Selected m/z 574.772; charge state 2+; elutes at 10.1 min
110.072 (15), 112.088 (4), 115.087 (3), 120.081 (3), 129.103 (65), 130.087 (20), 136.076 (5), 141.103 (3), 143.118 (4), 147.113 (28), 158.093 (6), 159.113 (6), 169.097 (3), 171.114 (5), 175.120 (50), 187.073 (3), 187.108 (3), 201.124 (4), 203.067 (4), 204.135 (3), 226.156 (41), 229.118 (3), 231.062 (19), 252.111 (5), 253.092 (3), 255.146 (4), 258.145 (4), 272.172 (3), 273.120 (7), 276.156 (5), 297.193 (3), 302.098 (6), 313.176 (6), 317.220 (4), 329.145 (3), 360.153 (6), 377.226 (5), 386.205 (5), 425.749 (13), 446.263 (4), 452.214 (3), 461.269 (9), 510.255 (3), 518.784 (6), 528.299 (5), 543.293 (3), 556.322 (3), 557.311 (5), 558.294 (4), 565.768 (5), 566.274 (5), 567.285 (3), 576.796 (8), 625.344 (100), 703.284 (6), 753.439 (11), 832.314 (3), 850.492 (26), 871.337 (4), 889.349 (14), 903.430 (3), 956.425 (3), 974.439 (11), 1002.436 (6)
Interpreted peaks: 147.113 y1, 317.220 y3, 446.263 y4, 510.255 y9++, 187.073 b2, 703.284 b6, 889.349 b8, 1002.436 b9, 129.103 y1-H2O, 130.087 y1-NH3, 871.337 b8-H2O, 974.439 a9, 565.768 parent-H2O++, 112.088 imm R-NH3, 566.274 parent-H2O++ M+1
Proposed peptide: EGMNRDEGIK
Match confidence: very high
Modified residues: none
Calculated mass: 1147.5292 Da
Order taken from the database: M3-D6

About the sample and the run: Peptides were produced with trypsin as the protease. Fragmentation was done with HCD.